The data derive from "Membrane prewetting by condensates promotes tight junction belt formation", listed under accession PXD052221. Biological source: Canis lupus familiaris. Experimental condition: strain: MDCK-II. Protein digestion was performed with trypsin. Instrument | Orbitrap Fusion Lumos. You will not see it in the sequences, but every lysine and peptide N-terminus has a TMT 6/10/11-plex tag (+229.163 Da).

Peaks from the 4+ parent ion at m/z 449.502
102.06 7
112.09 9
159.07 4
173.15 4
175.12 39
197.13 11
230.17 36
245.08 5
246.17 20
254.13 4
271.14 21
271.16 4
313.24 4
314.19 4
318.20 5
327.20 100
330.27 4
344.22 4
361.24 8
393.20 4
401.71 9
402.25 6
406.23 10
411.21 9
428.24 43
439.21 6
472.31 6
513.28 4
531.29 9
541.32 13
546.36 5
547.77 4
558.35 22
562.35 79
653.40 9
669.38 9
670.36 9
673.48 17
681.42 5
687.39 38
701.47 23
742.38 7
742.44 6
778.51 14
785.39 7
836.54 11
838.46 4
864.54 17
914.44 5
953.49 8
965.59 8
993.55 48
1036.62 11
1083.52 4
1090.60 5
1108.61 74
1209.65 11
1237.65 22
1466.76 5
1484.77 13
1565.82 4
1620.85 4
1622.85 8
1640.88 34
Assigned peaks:
1108.61: b5
428.24: y3-NH3
175.12: y1
687.39: y5
230.17: intact tag
701.47: b2
558.35: y4
1237.65: b6
864.54: b3
673.48: a2
541.32: y4-NH3
1209.65: a6
836.54: a3
112.09: Imm-R-NH3
401.71: y6++
669.38: y5-H2O
670.36: y5-NH3
785.39: y6-NH3
102.06: Imm-E
1090.60: b5-H2O
245.08: ED internal
914.44: y7-NH3
314.19: y2-NH3
393.20: y6-NH3++
547.77: y8++
513.28: EINR internal
271.16: y4-NH3++
Best match: NKYEDEINRR
Probability correct: 0.99
Modifications: only the fixed ones
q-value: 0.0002
Observed mass: 1793.979 Da